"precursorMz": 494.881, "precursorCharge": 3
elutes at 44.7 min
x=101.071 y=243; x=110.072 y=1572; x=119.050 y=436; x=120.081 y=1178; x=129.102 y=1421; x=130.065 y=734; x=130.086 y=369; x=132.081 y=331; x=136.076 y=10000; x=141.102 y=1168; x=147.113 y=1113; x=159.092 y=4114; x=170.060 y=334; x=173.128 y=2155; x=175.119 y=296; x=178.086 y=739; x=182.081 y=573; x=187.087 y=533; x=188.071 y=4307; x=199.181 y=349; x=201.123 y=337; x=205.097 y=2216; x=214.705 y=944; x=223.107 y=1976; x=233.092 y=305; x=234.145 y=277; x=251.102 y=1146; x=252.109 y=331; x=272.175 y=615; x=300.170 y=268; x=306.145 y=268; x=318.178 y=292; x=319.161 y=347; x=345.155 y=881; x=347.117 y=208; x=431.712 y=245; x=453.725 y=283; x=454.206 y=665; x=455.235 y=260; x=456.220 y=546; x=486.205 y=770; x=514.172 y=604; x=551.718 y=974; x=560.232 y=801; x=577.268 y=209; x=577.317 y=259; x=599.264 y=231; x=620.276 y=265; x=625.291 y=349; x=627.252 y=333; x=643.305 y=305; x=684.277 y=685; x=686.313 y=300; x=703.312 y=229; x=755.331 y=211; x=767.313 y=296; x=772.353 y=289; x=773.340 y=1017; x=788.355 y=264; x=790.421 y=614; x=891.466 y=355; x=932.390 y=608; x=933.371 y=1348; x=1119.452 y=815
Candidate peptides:
1. YSIWC[Carbamidomethyl]STEHGN[Deamidated]K, probability 0.95
Molecular formula: C64H91N17O22S
Share of listed intensity explained: 57%
Backbone bonds with an ion: 8 of 11
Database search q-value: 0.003
Measured neutral mass: 1481.621 Da
Annotated peaks:
| m/z | ion |
|---|---|
| 110.072 | imm. H |
| 129.102 | y1-H2O |
| 130.086 | y1-NH3 |
| 136.076 | imm. Y |
| 147.113 | y1 |
| 159.092 | imm. W |
| 173.128 | internal-SI-CO |
| 201.123 | internal-SI |
| 223.107 | a2 |
| 233.092 | b2-H2O |
| 251.102 | b2 |
| 272.175 | internal-IW-CO |
| 300.170 | internal-IW |
| 319.161 | y3 |
| 347.117 | internal-WC[Carbamidomethyl] |
| 456.220 | y4 |
| 551.718 | y9-NH3²⁺ |
| 560.232 | y9²⁺ |
| 686.313 | y6 |
| 755.331 | y7-H2O |
| 773.340 | y7 |
| 933.371 | y8 |
| 1119.452 | y9 |

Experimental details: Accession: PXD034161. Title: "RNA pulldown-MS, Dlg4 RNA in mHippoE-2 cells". The origin of the sample is Mus musculus. The sample: strain: mHippoE-2; material: hippocampal cell line lysate; extract: RNA pulldown, streptavidin-agarose, biotin elution. The enzyme used for digestion was trypsin. Instrument: Q Exactive HF.